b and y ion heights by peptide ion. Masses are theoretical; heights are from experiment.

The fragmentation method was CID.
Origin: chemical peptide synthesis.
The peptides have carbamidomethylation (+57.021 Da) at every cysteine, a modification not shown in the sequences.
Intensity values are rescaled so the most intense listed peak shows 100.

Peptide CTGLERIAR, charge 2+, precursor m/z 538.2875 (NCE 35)
[
175.12; 36.0 <y1>
246.16; 12.0 <y2>
258.17; 24.0 <y4^2>
262.09; 14.0 <b2>
319.11; 20.0 <b3>
322.70; 2.0 <y5^2>
359.24; 32.0 <y3>
379.24; 6.0 <y6^2>
407.75; 26.0 <y7^2>
415.71; 6.0 <b7^2>
432.19; 38.0 <b4>
451.23; 6.0 <b8^2>
458.27; 20.0 <y8^2>
515.34; 56.0 <y4>
561.23; 10.0 <b5>
644.38; 8.0 <y5>
717.33; 14.0 <b6>
757.47; 2.0 <y6>
814.49; 12.0 <y7>
830.42; 12.0 <b7>
901.46; 100.0 <b8>
]

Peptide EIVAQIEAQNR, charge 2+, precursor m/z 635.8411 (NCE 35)
[
243.13; 11.0 <b2>
289.16; 17.0 <y2>
342.20; 12.0 <b3>
413.24; 11.0 <b4>
417.22; 27.0 <y3>
429.73; 8.0 <y7^2>
465.24; 12.0 <y8^2>
488.26; 60.0 <y4>
514.78; 39.0 <y9^2>
541.30; 22.0 <b5>
571.32; 2.0 <y10^2>
617.30; 100.0 <y5>
654.38; 26.0 <b6>
730.38; 78.0 <y6>
783.42; 22.0 <b7>
854.46; 12.0 <b8>
858.44; 42.0 <y7>
929.48; 45.0 <y8>
982.52; 12.0 <b9>
1028.55; 19.0 <y9>
1096.56; 4.0 <b10>
]

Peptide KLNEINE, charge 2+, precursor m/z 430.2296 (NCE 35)
[
148.06; 27.0 <y1>
242.19; 8.0 <b2>
262.10; 59.0 <y2>
299.68; 4.0 <b5^2>
356.23; 40.0 <b3>
375.19; 19.0 <y3>
485.27; 37.0 <b4>
504.23; 8.0 <y4>
598.36; 100.0 <b5>
618.27; 5.0 <y5>
712.40; 72.0 <b6>
]

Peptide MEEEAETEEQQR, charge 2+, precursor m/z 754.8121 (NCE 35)
[
261.09; 10.0 <b2>
303.18; 11.0 <y2>
390.13; 14.0 <b3>
431.24; 28.0 <y3>
460.21; 1.0 <y7^2>
495.73; 2.0 <y8^2>
519.18; 19.0 <b4>
560.28; 53.0 <y4>
590.21; 21.0 <b5>
624.77; 23.0 <y10^2>
689.32; 54.0 <y5>
719.26; 42.0 <b6>
790.37; 100.0 <y6>
820.30; 20.0 <b7>
919.41; 68.0 <y7>
949.35; 23.0 <b8>
990.45; 54.0 <y8>
1078.39; 22.0 <b9>
1119.49; 24.0 <y9>
1206.45; 18.0 <b10>
1248.53; 23.0 <y10>
1334.51; 15.0 <b11>
]

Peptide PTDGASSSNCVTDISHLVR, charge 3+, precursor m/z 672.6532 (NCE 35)
[
199.11; 2.0 <b2>
262.67; 2.0 <y4^2>
274.19; 3.0 <y2>
306.18; 2.0 <y5^2>
314.13; 7.0 <b3>
362.73; 5.0 <y6^2>
371.16; 3.0 <b4>
387.27; 22.0 <y3>
420.24; 2.0 <y7^2>
442.19; 9.0 <b5>
470.76; 8.0 <y8^2>
520.30; 3.0 <y9^2>
524.33; 13.0 <y4>
529.23; 6.0 <b6>
600.31; 10.0 <y10^2>
611.36; 28.0 <y5>
616.26; 8.0 <b7>
657.34; 12.0 <y11^2>
700.85; 13.0 <y12^2>
703.29; 5.0 <b8>
724.45; 12.0 <y6>
744.37; 20.0 <y13^2>
787.88; 54.0 <y14^2>
815.34; 5.0 <b16^2>
817.33; 4.0 <b9>
823.40; 12.0 <y15^2>
839.47; 15.0 <y7>
851.91; 46.0 <y16^2>
871.89; 6.0 <b17^2>
909.43; 100.0 <y17^2>
921.42; 6.0 <b18^2>
940.52; 34.0 <y8>
959.95; 45.0 <y18^2>
977.36; 6.0 <b10>
1039.59; 6.0 <y9>
1076.43; 3.0 <b11>
1199.62; 4.0 <y10>
1292.51; 5.0 <b13>
1400.70; 1.0 <y12>
]

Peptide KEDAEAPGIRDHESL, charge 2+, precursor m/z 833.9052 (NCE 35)
[
258.14; 2.0 <b2>
373.17; 9.0 <b3>
444.21; 3.0 <b4>
485.24; 12.0 <y4>
512.26; 2.0 <y9^2>
547.78; 2.0 <y10^2>
573.25; 12.0 <b5>
591.79; 2.0 <b11^2>
600.26; 2.0 <y5>
644.29; 27.0 <b6>
647.82; 2.0 <y12^2>
660.32; 10.0 <b12^2>
705.34; 11.0 <y13^2>
724.84; 45.0 <b13^2>
741.34; 2.0 <b7>
756.36; 12.0 <y6>
768.36; 23.0 <b14^2>
769.86; 13.0 <y14^2>
798.36; 2.0 <b8>
869.45; 2.0 <y7>
911.45; 8.0 <b9>
926.47; 7.0 <y8>
1023.52; 100.0 <y9>
1067.55; 4.0 <b10>
1094.56; 41.0 <y10>
1182.57; 32.0 <b11>
1223.60; 8.0 <y11>
1294.64; 20.0 <y12>
1319.63; 1.0 <b12>
1409.67; 7.0 <y13>
1538.71; 3.0 <y14>
]

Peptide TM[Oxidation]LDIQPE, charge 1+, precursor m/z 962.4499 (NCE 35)
[
362.17; 2.0 <b3>
373.17; 5.0 <y3>
477.20; 12.0 <b4>
590.29; 19.0 <b5>
714.37; 4.0 <y6>
718.34; 100.0 <b6>
815.40; 2.0 <b7>
]

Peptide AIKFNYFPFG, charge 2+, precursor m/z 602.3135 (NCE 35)
[
185.13; 1.0 <b2>
223.11; 4.0 <y2>
313.22; 2.0 <b3>
320.16; 66.0 <y3>
442.74; 2.0 <b7^2>
460.29; 3.0 <b4>
467.23; 50.0 <y4>
491.26; 13.0 <b8^2>
564.80; 13.0 <b9^2>
566.79; 2.0 <y9^2>
574.33; 22.0 <b5>
630.29; 5.0 <y5>
737.40; 45.0 <b6>
744.34; 2.0 <y6>
884.47; 100.0 <b7>
891.40; 14.0 <y7>
981.52; 1.0 <b8>
1019.50; 17.0 <y8>
]

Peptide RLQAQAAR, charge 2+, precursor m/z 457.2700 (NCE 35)
[
175.12; 63.1 <y1>
223.13; 2.4 <y4^2>
235.15; 3.6 <b4^2>
246.16; 2.4 <y2>
258.65; 6.0 <y5^2>
270.19; 7.1 <b2>
299.18; 6.0 <b5^2>
317.19; 4.8 <y3>
322.68; 4.8 <y6^2>
334.70; 16.7 <b6^2>
370.21; 9.5 <b7^2>
379.22; 70.2 <y7^2>
398.25; 19.0 <b3>
445.25; 33.3 <y4>
469.29; 13.1 <b4>
516.29; 22.6 <y5>
597.35; 38.1 <b5>
644.35; 25.0 <y6>
668.38; 33.3 <b6>
739.42; 100.0 <b7>
757.43; 63.1 <y7>
]

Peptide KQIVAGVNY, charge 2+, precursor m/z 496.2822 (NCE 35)
[
182.08; 17.0 <y1>
257.16; 1.0 <b2>
270.68; 2.0 <b5^2>
296.12; 53.0 <y2>
348.72; 6.0 <b7^2>
370.24; 14.0 <b3>
395.19; 3.0 <y3>
405.75; 18.0 <b8^2>
452.21; 19.0 <y4>
469.31; 39.0 <b4>
523.25; 29.0 <y5>
540.35; 31.0 <b5>
597.37; 9.0 <b6>
622.32; 16.0 <y6>
696.44; 100.0 <b7>
735.40; 4.0 <y7>
810.48; 51.0 <b8>
]

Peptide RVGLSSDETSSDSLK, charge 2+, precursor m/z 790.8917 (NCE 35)
[
256.18; 2.4 <b2>
260.20; 6.0 <y2>
313.20; 7.2 <b3>
347.23; 43.4 <y3>
358.19; 2.4 <b7^2>
369.19; 1.2 <y7^2>
426.28; 8.4 <b4>
462.26; 8.4 <y4>
473.24; 9.6 <b9^2>
491.22; 1.2 <y9^2>
513.31; 6.0 <b5>
516.75; 4.8 <b10^2>
534.74; 2.4 <y10^2>
549.29; 12.0 <y5>
560.27; 2.4 <b11^2>
578.25; 2.4 <y11^2>
600.35; 12.0 <b6>
617.78; 4.8 <b12^2>
634.80; 8.4 <y12^2>
636.32; 14.5 <y6>
661.30; 13.3 <b13^2>
663.31; 2.4 <y13^2>
712.84; 2.4 <y14^2>
715.37; 100.0 <b7>
717.84; 6.0 <b14^2>
737.37; 31.3 <y7>
844.42; 41.0 <b8>
866.41; 51.8 <y8>
945.46; 31.3 <b9>
981.44; 3.6 <y9>
1032.50; 21.7 <b10>
1068.47; 3.6 <y10>
1119.53; 13.3 <b11>
1155.50; 3.6 <y11>
1234.55; 91.6 <b12>
1268.59; 2.4 <y12>
1321.59; 33.7 <b13>
1325.61; 4.8 <y13>
1424.68; 7.2 <y14>
1434.67; 50.6 <b14>
]

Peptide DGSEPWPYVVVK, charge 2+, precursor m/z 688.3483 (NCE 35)
[
246.18; 1.0 <y2>
260.09; 2.0 <b3>
345.25; 5.0 <y3>
352.72; 3.0 <y6^2>
389.13; 11.0 <b4>
444.32; 2.0 <y4>
494.29; 27.0 <y8^2>
558.81; 3.0 <y9^2>
602.32; 1.0 <y10^2>
672.26; 7.0 <b6>
704.43; 18.0 <y6>
890.51; 5.0 <y7>
932.38; 1.0 <b8>
987.57; 100.0 <y8>
1031.45; 6.0 <b9>
1116.61; 2.0 <y9>
1130.52; 3.0 <b10>
1229.58; 4.0 <b11>
]